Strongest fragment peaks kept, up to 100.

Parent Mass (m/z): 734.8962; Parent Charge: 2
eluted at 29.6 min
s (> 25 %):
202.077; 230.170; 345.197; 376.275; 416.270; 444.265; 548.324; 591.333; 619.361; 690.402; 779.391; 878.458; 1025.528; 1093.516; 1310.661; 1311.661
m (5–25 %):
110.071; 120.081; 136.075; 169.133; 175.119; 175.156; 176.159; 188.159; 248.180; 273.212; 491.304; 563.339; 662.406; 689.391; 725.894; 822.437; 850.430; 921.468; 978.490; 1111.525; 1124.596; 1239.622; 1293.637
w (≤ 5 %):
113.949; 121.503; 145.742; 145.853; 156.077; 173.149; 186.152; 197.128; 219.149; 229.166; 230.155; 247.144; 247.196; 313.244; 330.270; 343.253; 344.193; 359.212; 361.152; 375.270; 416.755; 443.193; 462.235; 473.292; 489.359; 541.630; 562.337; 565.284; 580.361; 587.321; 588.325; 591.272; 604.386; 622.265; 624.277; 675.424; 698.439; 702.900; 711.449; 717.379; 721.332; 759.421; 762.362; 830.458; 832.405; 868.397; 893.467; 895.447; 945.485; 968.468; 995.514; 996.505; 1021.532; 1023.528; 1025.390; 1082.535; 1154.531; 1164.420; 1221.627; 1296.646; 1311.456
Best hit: (+229.16)-DVFVC(+57.02)AGDK(+229.16)
Match probability: 0.99
Mods: a TMT 6/10/11-plex tag on the N-terminus, carbamidomethylation on C5 and a TMT 6/10/11-plex tag on K9
Elemental formula: C59[13C]8H107N13[15N]2O19S
Calculated monoisotopic mass: 1467.7797 Da
Precursor error: -1.3 ppm
Matched intensity: 70%
Bonds covered: 8 of 8
Protein: T9SS type B sorting domain-containing protein (EU348_08515, A0A411DLG8)
Protein positions: 971-979
Neutral mass: 1467.778 Da
Order not fixed by the main ion series: none
Fragment assignments: 120.08 (immonium F) | 219.15 (int. VF-CO) | 230.17 (whole tag) | 247.14 (int. VF) | 345.20 (b1) | 376.28 (y1) | 416.27 (a2) | 444.27 (b2) | 473.29 (y2-H2O) | 491.30 (y2) | 548.32 (y3) | 563.34 (a3) | 591.33 (b3) | 619.36 (y4) | 662.41 (a4) | 690.40 (b4) | 725.89 (p-H2O 2+) | 762.36 (y5-NH3) | 779.39 (y5) | 822.44 (a5) | 850.43 (b5) | 878.46 (y6) | 921.47 (b6) | 978.49 (b7) | 1025.53 (y7) | 1093.52 (b8) | 1124.60 (y8)

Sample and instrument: The sample was obtained from Chryseobacterium sp. P567. Conditions of this sample: strain: WX1; material: cells; time: 24 h; medium: doxycycline degradation medium. Protease for the digest: trypsin. Instrument: Orbitrap Exploris 480 (fragmentation by HCD).